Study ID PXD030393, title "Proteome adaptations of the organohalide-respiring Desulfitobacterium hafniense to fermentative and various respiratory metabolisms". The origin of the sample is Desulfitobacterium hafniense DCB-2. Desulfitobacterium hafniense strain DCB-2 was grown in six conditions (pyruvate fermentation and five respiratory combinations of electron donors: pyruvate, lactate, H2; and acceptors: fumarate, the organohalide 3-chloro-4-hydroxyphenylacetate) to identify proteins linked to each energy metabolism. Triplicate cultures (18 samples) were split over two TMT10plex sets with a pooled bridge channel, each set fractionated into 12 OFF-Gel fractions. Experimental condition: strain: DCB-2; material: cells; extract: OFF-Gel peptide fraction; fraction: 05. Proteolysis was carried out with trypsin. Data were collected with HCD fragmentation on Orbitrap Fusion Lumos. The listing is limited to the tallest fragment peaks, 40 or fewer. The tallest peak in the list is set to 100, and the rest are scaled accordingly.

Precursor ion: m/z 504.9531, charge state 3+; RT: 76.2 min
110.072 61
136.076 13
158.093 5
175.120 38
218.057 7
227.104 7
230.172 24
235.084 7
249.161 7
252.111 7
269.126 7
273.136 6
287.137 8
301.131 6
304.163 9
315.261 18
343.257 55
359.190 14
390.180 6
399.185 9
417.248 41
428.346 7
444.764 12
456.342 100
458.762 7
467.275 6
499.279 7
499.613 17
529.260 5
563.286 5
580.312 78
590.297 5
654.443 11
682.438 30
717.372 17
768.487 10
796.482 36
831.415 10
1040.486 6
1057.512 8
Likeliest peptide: [TMT6plex]-ILPENHYLER, probability 99%
Mods: a TMT 6/10/11-plex tag on the N-terminus; Molecular formula: C66[13C]4H110N17[15N]O19; Matched intensity: 89%; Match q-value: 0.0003; Source protein: Formate dehydrogenase (Dhaf_1509, B8FP36); Peptide ends: one end was not made by the enzyme; Residues whose order the peaks leave open: P3-E4
Fragment annotation: {"110.072": "imm. H", "136.076": "imm. Y", "158.093": "y1-NH3", "175.120": "y1", "227.104": "int(PE)", "230.172": "cleaved tag", "252.111": "int(NH)", "273.136": "int(HY-CO)", "287.137": "y2-NH3", "301.131": "int(HY)", "304.163": "y2", "315.261": "a1", "343.257": "b1", "359.190": "y5^2", "417.248": "y3", "428.346": "a2", "456.342": "b2", "458.762": "b6-NH3^2", "467.275": "b6^2", "499.279": "prec-NH3^3", "529.260": "y8^2", "563.286": "y4-NH3", "580.312": "y4", "654.443": "a4", "682.438": "b4", "717.372": "y5", "768.487": "a5", "796.482": "b5", "831.415": "y6", "1040.486": "y8-NH3", "1057.512": "y8"}